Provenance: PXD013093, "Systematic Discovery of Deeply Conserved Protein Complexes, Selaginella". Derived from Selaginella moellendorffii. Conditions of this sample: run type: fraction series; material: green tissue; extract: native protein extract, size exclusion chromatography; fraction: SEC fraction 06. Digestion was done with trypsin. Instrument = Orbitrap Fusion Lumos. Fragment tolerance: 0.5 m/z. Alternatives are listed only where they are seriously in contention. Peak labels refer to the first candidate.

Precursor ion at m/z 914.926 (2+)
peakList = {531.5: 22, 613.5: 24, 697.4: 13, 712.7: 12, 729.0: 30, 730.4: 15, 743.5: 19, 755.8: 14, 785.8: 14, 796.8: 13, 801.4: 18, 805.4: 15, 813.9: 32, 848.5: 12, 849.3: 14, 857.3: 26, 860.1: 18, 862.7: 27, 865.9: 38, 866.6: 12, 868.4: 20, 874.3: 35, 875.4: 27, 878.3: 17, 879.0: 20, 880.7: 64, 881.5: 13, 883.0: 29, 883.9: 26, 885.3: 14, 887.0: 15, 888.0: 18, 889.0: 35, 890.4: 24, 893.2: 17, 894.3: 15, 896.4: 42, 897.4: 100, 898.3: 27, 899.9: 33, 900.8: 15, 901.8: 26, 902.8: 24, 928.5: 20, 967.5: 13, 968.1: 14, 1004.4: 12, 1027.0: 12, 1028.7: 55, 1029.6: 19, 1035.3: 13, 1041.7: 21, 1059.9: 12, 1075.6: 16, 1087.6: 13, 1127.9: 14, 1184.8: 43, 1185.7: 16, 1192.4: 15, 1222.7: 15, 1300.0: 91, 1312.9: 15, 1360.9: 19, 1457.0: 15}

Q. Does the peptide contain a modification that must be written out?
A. The answer is yes: oxidation on M15 and oxidation on M16.

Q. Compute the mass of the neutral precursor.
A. 1827.837 Da; that is (m/z − 1.00728) times 2.

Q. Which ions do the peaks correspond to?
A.
y5 613.5
y14++ 729.0
y15++ 785.8
b9 801.4
y9 1028.7
y9 M+1 1029.6
y10 1127.9
y11 1184.8
y11 M+1 1185.7
y12 1312.9
y14 1457.0

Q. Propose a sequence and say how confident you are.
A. DSGIGSQGVTNSIAM[Oxidation]M[Oxidation]TK
ID confidence: 0.99

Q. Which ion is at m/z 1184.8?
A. m/z 1184.8 is labelled y11, which refers to the last 11 residues (GVTNSIAMMTK), charge 1+.

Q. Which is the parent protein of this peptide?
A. NADP-dependent glyceraldehyde-3-phosphate dehydrogenase (SELMODRAFT_270375, D8QWI7), residues 464 to 481.

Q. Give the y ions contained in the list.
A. y5, y9, y10, y11, y12, y14 and y15.

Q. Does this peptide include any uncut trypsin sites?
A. Zero.